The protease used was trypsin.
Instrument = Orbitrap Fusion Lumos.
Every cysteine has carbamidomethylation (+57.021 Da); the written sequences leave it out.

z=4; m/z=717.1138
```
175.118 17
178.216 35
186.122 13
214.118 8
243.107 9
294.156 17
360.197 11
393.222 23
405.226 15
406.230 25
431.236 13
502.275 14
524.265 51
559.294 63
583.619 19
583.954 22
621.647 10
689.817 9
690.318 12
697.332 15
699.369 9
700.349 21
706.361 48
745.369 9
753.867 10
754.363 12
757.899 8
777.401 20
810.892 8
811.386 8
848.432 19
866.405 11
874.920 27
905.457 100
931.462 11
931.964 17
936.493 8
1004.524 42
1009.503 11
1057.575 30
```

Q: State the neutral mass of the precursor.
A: First m/z − 1.00728, then × 4: 2864.426 Da.

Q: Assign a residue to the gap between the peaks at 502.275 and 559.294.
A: Delta = 57.019; match: glycine (G) (residue mass 57.021).

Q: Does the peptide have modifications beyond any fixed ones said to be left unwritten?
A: No modifications to list.

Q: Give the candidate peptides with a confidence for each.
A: HGVVMPDANKENTLNQLVGAAFGAAGQR
Est. probability: 99%
Alternative assignments: none close

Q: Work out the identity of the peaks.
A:
y10 905.457
y6 559.294
b5 524.265
y7 706.361
y11 1004.524
b16 2+ 874.920
b4 393.222
b16 3+ isotope 583.954
y8 777.401
y9 848.432
b16 3+ 583.619
b3 294.156
b17 2+ isotope 931.964
y1 175.118
b13 2+ 697.332
y5 502.275
y4 431.236
b14 2+ isotope 754.363
b19 2+ 1009.503
b17 2+ 931.462
y3 360.197
b16-NH3 2+ 866.405
b14 2+ 753.867
b14-NH3 2+ 745.369
internal NQ 243.107
b15 2+ isotope 811.386
b15 2+ 810.892

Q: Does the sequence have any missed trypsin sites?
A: The enzyme failed to cut after K10, giving a count of 1.

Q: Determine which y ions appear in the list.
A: y1, y3, y4, y5, y6, y7, y8, y9, y10 and y11.